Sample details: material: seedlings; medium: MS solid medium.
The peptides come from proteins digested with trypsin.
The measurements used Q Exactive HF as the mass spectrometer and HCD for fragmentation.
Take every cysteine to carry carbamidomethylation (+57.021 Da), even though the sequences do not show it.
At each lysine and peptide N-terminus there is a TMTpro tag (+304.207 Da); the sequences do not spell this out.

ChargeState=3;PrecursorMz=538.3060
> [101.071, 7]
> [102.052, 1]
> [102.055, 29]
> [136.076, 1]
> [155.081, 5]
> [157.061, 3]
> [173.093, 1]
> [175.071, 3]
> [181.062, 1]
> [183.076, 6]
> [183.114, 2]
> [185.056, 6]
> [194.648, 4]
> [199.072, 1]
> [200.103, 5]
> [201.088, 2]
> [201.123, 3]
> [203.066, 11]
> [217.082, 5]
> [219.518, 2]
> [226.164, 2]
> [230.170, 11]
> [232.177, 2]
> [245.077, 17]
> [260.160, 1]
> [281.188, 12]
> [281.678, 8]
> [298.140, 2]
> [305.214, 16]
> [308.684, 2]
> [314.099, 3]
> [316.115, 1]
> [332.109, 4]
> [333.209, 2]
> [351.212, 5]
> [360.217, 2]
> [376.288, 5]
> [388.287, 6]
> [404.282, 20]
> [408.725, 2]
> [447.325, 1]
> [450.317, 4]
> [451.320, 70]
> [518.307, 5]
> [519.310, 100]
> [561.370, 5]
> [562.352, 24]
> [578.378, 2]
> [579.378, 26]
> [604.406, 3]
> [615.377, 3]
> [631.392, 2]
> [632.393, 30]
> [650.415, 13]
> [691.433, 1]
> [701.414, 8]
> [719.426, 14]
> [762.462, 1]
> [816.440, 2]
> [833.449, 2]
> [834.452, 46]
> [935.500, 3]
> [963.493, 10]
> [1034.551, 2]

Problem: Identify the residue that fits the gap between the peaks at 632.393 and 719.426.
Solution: A difference of 87.033 is observed; it matches serine (S), residue mass 87.032.

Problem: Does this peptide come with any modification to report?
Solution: No, none to report.

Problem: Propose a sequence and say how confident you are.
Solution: VDISDEAQK (very high)

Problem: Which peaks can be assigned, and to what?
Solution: 519.310 (b2), 451.320 (y1), 834.452 (b5), 632.393 (b3), 102.055 (imm(E)), 579.378 (y2), 562.352 (y2-NH3), 404.282 (b1), 245.077 (int. DE), 305.214 (tag ion), 719.426 (b4), 650.415 (y3), 203.066 (int. SD), 963.493 (b6), 281.678 (y2-NH3(2+)), 701.414 (b4-H2O), 101.071 (imm(Q)), 185.056 (int. SD-H2O), 183.076 (int. EA-H2O), 561.370 (y2-H2O), 376.288 (a1), 200.103 (int. AQ), 217.082 (int. DE-CO), 332.109 (int. SDE), 175.071 (int. SD-CO), 935.500 (a6), 314.099 (int. SDE-H2O), 201.123 (int. IS), 816.440 (b5-H2O), 226.164 (y1(2+)), 183.114 (int. IS-H2O), 201.088 (int. EA), 691.433 (a4), 173.093 (int. EA-CO), 316.115 (int. DEA)

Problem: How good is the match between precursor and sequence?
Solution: A theoretical m/z of 538.3061 puts the error at -0.2 ppm.

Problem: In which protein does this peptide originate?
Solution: Probable elongation factor 1-gamma 1 (At1g09640, O04487), residues 381 to 389; it is shared, with other genes numbering 4.